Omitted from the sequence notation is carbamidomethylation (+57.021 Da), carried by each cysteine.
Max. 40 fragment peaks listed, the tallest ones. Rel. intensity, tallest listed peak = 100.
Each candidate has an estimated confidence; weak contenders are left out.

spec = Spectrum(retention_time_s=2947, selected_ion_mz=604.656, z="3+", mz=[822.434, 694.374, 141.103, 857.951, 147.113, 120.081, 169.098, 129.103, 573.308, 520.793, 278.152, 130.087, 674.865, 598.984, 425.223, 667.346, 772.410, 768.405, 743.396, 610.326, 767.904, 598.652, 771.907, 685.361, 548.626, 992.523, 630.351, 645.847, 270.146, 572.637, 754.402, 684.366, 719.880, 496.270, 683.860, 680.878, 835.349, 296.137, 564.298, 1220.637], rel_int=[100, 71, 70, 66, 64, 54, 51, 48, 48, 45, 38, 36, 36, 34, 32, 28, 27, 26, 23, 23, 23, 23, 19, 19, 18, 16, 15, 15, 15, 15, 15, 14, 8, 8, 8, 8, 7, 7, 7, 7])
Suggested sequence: PATGHSLRPLDIEFMK
Conf.: firm, 99%
Chemical formula: C81H130N22O23S; Monoisotopic mass: 1810.9400 Da; Observed mass: 1810.946 Da; Residues the ladder does not order: S6-R8, P9-D11, I12-E13
Annotation:
120.081: imm. F
129.103: y1-H2O
130.087: y1-NH3
141.103: a2
147.113: y1
169.098: b2
270.146: b3
278.152: y2
296.137: TGH internal
425.223: y3
548.626: y14 3+
564.298: b11-H2O 2+
573.308: b11 2+
598.652: prec-H2O 3+
598.984: prec-NH3 3+
667.346: y5
674.865: y11 2+
685.361: b13-H2O 2+
694.374: b13 2+
743.396: y12 2+
767.904: b14 2+
768.405: b14 2+ isotope
771.907: y13 2+
772.410: y13 2+ isotope
822.434: y14 2+
857.951: y15 2+
992.523: y8

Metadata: The biological source of the sample is Homo sapiens. Fragmentation method: HCD.